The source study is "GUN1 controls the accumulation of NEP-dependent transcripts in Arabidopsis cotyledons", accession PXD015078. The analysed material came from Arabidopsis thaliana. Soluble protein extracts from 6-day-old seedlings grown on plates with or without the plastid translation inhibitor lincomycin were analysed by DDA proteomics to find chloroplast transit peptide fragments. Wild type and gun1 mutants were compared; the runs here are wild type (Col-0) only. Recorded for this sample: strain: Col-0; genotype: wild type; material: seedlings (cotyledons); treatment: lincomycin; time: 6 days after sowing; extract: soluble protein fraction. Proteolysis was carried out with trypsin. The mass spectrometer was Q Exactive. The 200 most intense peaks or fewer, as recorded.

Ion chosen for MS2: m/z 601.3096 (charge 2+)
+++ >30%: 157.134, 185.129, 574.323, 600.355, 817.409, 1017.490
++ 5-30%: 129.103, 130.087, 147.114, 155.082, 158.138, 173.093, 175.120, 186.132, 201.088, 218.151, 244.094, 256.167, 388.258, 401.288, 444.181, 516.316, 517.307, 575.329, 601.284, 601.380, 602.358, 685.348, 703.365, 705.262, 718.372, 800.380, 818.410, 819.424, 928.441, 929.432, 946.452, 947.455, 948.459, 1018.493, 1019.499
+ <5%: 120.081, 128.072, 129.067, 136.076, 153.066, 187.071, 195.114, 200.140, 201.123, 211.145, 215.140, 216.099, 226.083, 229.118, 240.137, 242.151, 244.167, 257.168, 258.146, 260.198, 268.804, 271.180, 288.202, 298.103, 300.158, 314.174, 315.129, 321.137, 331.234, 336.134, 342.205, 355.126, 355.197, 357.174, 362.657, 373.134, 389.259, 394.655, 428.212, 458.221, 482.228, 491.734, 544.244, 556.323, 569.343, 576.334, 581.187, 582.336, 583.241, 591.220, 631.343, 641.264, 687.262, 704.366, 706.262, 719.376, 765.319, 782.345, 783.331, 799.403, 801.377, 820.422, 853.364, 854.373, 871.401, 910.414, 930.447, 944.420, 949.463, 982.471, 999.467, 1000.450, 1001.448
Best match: ALAENEGEGIAK
Confidence: low, 50%
Runners-up: ALAENEGEGLAK, low, 50%
Mass alone cannot separate the I and L versions.
Measured neutral mass: 1200.605 Da
Fragment matches, taking the likeliest candidate: 157.134 is a2 | 185.129 is b2 | 1017.490 is y10 | 817.409 is y8 | 574.323 is y6 | 946.452 is y9 | 1018.493 is y10 M+1 | 388.258 is y4 | 201.088 is int(AE) | 256.167 is b3 | 818.410 is y8 M+1 | 218.151 is y2 | 703.365 is y7 | 173.093 is int(AE-CO) | 129.103 is y1-H2O | 147.114 is y1 | 947.455 is y9 M+1 | 928.441 is y9-H2O | 244.094 is int(EN) | 575.329 is y6 M+1 | 929.432 is y9-NH3 | 1019.499 is y10 M+2 | 800.380 is y8-NH3 | 948.459 is y9 M+2 | 186.132 is b2 M+1 | 158.138 is a2 M+1 | 130.087 is y1-NH3 | 685.348 is y7-H2O | 315.129 is int(AEN) | 704.366 is y7 M+1 | 226.083 is int(EN-H2O) | 331.234 is y3 | 389.259 is y4 M+1 | 314.174 is int(LAE) | 200.140 is y2-H2O | 949.463 is y9 M+3 | 801.377 is y8-NH3 M+1 | 216.099 is int(EN-CO) | 187.071 is int(EG) | 201.123 is y2-NH3 | 482.228 is b5-NH3 | 257.168 is b3 M+1 | 300.158 is int(EGI) | 799.403 is y8-H2O | 576.334 is y6 M+2 | 242.151 is int(GIA)